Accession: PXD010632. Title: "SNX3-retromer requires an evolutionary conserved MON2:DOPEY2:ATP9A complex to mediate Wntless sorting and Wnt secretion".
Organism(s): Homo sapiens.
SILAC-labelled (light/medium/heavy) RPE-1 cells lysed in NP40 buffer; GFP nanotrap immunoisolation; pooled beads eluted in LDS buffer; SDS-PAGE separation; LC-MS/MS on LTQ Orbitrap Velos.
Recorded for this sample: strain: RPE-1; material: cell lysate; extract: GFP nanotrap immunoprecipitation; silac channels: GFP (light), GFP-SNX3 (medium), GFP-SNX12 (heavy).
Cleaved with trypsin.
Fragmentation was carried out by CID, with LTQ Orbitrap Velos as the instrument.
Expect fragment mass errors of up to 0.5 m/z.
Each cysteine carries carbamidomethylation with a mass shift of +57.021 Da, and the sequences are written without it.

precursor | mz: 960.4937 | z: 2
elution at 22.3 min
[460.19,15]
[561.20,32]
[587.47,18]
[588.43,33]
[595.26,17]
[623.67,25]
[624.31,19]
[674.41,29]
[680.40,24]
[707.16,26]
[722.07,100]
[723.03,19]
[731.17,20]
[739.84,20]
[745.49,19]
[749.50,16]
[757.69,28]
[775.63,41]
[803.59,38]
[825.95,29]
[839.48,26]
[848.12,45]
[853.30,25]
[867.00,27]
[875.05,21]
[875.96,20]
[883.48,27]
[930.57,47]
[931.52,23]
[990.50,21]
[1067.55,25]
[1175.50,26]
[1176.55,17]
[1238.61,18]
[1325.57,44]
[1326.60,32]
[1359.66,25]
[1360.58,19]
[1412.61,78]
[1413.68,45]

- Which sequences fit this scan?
  AVVTHSSGNHGQALTYAAK[Label:13C(6)15N(2)]
Match probability: 99%

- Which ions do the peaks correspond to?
  460.19 (y4) | 561.20 (y5) | 674.41 (y6) | 745.49 (y7) | 930.57 (y9) | 1067.55 (y10) | 1238.61 (y12) | 1325.57 (y13) | 1412.61 (y14) | 775.63 (y15++) | 825.95 (y16++) | 595.26 (b6) | 853.30 (b9) | 990.50 (b10) | 1175.50 (b12) | 588.43 (b12++) | 1359.66 (b14) | 680.40 (b14++) | 848.12 (b17++) | 883.48 (b18++) | 931.52 (y9 isotope) | 1176.55 (b12 isotope) | 1326.60 (y13 isotope) | 1360.58 (b14 isotope) | 1413.68 (y14 isotope)

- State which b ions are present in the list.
  b6, b9, b10, b12, b14, b17 and b18.

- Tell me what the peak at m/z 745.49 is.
  The signal at m/z 745.49 corresponds to y7, namely the last 7 residues (ALTYAAK), charge 1+.